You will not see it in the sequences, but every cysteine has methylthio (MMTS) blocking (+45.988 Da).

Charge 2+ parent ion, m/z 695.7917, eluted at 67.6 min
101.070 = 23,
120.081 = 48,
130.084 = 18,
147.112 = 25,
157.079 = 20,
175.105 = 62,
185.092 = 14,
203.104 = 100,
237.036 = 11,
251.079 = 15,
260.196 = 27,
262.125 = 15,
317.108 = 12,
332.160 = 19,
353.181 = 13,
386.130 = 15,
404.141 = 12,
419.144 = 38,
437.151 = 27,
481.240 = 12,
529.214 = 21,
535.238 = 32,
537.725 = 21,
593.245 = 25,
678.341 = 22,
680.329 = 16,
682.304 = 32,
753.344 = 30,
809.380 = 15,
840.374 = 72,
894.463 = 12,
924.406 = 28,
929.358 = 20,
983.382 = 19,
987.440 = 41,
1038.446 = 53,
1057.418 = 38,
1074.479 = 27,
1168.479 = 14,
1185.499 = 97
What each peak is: 147.112: y1 +K | 535.238: y5 | 682.304: y6 +F | 753.344: y7 +A | 840.374: y8 +S | 987.440: y9 +F | 1074.479: y10 +S | 317.108: b3 +SDN | 404.141: b4 +S | 130.084: y1-NH3 | 386.130: b4-H2O | 120.081: immonium F
Suggested sequence: SDNSFSAFGESDK
Confidence: firm
PTMs: none
Molecular formula: C58H83N15O25
Monoisotopic mass: 1389.5685 Da
Intensity explained: 31%
Cleavages seen: 7 of 12
Taxon: Heligmosomoides polygyrus
Order not shown by the fragments: S1-N3, G9-D12

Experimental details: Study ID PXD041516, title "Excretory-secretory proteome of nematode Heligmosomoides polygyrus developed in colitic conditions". The specimen is from Heligmosomoides polygyrus bakeri. Recorded for this sample: material: excretory-secretory products; time: L4 stage (6 days post infection). Enzymatic digestion was performed using trypsin. The measurements were made on LTQ Orbitrap Elite.